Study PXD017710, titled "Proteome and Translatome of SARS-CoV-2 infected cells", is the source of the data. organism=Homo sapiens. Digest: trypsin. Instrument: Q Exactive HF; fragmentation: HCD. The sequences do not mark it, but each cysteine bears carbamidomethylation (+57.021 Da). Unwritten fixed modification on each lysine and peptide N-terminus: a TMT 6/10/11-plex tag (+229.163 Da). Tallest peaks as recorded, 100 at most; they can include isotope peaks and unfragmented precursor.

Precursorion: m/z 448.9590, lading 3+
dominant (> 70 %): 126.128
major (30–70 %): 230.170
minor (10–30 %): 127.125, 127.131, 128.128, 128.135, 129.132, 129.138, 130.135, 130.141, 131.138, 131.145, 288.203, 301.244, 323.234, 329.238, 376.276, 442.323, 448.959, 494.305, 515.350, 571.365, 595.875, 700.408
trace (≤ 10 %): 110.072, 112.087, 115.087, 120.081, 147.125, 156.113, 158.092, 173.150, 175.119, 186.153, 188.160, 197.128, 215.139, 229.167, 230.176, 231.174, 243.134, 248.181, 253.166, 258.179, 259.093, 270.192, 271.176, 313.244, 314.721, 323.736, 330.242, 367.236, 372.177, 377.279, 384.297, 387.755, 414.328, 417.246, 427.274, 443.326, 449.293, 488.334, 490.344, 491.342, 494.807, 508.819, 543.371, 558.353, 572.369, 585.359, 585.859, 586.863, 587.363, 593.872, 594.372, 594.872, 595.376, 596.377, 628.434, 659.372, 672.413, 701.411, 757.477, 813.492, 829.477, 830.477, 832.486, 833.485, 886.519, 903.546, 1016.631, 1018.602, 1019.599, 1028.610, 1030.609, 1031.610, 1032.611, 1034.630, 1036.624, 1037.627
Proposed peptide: VLEELRK
Match confidence: 95%
Elemental formula: C55[13C]8H111N13[15N]2O16; Theoretical neutral mass: 1343.8542 Da; Error: +0.7 ppm; Intensity explained: 74%; Measured neutral mass: 1343.855 Da
Explained peaks: tag reporter = 126.128 | intact tag = 230.170 | tag reporter = 127.131 | tag reporter = 128.135 | tag reporter = 130.135 | tag reporter = 129.138 | tag reporter = 129.132 | y(1) = 376.276 | tag reporter = 127.125 | b(3) = 571.365 | b(1) = 329.238 | tag reporter = 131.138 | tag reporter = 128.128 | y(3)++ = 323.234 | b(4) = 700.408 | b(2) = 442.323 | tag reporter = 130.141 | tag reporter = 131.145 | a(1) = 301.244 | y(2)-NH3 = 515.350 | prec+++ = 448.959 | a(4) = 672.413 | y(3)-NH3 = 628.434 | a(3) = 543.371 | y(6)++ = 508.819 | y(4)++ = 387.755 | b(4) M+1 = 701.411 | y(3)++ M+1 = 323.736 | prec+++ M+1 = 449.293 | b(3) M+1 = 572.369 | y(4)-NH3 = 757.477 | y(5)-NH3 = 886.519 | a(2) = 414.328 | intact tag M+1 = 231.174 | internal LEE = 372.177 | y(2)-NH3++ = 258.179 | immonium R-NH3 = 112.087 | b(2) M+1 = 443.326 | b(5) = 813.492 | y(1) M+1 = 377.279 | y(6) = 1016.631 | y(3)-NH3++ = 314.721 | b(1) M+1 = 330.242 | y(5) = 903.546